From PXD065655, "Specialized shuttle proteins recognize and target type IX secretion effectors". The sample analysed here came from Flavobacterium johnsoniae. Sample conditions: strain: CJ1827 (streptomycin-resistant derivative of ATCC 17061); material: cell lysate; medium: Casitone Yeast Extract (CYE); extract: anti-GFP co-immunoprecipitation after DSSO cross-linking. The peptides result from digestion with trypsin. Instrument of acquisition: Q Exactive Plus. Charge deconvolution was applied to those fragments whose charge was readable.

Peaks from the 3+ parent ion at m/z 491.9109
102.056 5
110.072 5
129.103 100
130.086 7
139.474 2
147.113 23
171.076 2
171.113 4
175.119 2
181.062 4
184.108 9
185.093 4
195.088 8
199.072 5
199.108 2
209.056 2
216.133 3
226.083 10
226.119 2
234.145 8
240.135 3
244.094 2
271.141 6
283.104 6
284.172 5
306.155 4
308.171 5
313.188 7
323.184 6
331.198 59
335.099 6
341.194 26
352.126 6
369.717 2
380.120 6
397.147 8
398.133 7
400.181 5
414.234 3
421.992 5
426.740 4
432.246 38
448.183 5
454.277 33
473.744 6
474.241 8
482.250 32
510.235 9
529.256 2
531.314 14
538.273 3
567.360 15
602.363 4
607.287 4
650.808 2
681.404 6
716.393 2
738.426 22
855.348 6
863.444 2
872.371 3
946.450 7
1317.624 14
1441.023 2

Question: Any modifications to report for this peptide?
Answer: Yes. To be listed: carbamidomethylation on the N-terminus.

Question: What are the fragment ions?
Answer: 129.10 is a1; 331.20 is y3; 432.25 is y4; 147.11 is y1; 1317.62 is y12; 531.31 is y5; 226.08 is internal NE-18; 234.15 is y2; 313.19 is y3-18; 130.09 is y1-17; 946.45 is y9; 855.35 is b7-17; 271.14 is b2; 102.06 is E immonium; 400.18 is b3; 185.09 is internal PS; 171.11 is internal AV; 414.23 is y4-18; 872.37 is b7; 216.13 is y2-18; 716.39 is y7; 650.81 is y12-17^2; 199.11 is internal TP; 244.09 is internal NE; 529.26 is y10-17^2

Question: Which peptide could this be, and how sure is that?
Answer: [Carbamidomethyl]-VNEKDDNAVTPSK, 85%

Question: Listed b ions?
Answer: b2, b3 and b7.